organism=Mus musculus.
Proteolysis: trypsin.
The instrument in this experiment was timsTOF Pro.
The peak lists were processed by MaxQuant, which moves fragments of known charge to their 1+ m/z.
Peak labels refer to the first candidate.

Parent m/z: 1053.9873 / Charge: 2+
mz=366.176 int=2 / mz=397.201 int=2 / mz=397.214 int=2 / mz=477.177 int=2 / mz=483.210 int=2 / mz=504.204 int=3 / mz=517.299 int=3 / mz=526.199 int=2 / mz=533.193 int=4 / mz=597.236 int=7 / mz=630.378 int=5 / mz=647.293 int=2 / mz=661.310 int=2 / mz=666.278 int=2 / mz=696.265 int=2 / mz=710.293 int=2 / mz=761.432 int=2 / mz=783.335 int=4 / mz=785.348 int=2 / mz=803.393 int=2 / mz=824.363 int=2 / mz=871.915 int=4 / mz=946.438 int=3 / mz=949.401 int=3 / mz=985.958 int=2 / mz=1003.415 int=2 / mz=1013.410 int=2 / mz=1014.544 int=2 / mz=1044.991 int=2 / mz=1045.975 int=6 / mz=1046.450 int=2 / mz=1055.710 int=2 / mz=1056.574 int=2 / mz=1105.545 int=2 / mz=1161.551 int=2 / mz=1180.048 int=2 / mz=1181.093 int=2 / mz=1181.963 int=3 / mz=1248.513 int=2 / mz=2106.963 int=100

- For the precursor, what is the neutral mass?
  2105.960 Da, i.e. (m/z − 1.00728) × 2.

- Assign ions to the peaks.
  {"y5": 517.299, "y6": 630.378, "y11": 1161.551, "b3": 366.176, "b4": 526.199, "b5": 597.236, "b7": 783.335, "b9": 1003.415, "b15²⁺": 824.363, "b6-H2O": 666.278, "prec-H2O²⁺": 1044.991}

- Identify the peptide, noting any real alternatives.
  HIDC(cam)ASVYGN(deam)ETEIGEALK 0.85 or something else 0.15

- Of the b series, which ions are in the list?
  b3, b4, b5, b7, b9 and b15.

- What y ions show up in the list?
  y5, y6 and y11.

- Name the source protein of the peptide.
  Aldo-keto reductase family 1 member A1 (Akr1a1, Q9JII6), residues 43 to 61 (shared; other genes: 1).